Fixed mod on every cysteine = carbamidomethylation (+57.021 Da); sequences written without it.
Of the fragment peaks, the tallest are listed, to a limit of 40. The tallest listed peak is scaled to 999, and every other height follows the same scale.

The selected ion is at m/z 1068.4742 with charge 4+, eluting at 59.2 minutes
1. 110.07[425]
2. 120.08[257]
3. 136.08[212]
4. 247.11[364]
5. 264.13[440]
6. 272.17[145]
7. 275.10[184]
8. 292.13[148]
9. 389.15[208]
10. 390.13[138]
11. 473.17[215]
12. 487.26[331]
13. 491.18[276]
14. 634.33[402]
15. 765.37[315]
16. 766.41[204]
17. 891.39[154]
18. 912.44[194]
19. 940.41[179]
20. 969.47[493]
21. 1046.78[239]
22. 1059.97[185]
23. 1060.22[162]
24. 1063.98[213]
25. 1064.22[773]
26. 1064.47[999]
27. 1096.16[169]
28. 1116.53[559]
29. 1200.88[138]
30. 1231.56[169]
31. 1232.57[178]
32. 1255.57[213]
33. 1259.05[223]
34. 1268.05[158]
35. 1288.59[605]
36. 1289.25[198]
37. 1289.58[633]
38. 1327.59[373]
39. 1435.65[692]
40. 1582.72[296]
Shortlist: {"QYDTYGEEGLKDGHQSSHGDIFSHFFGDFGFMFGGTPR": "very likely"}
Modifications: none
Formula: C193H260N50O60S
Calculated monoisotopic mass: 4269.8552 Da
Bonds covered: 13 of 37
Protein's organism: Homo sapiens
Observed mass: 4269.868 Da
Ions assigned:
| m/z | ion |
|---|---|
| 110.07 | Imm-H |
| 120.08 | Imm-F |
| 136.08 | Imm-Y |
| 264.13 | a(2) |
| 272.17 | y(2) |
| 275.10 | b(2)-17 |
| 292.13 | b(2) |
| 389.15 | b(3)-18 |
| 390.13 | b(3)-17 |
| 487.26 | y(5) |
| 491.18 | b(4)-17 |
| 634.33 | y(6) |
| 765.37 | y(7) |
| 912.44 | y(8) |
| 969.47 | y(9) |
| 1063.98 | parent-18(4+) |
| 1064.22 | parent-17(4+) |
| 1064.47 | parent-17(4+) isotope |
| 1116.53 | y(10) |
| 1200.88 | y(33)(3+) |
| 1231.56 | y(11) |
| 1232.57 | y(11) isotope |
| 1268.05 | b(23)-17(2+) |
| 1288.59 | y(12) |
| 1289.58 | y(12) isotope |
| 1435.65 | y(13) |
| 1582.72 | y(14) |

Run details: Sample organism: Homo sapiens. Proteins were proteolysed with trypsin. The peptide ions were fragmented by HCD.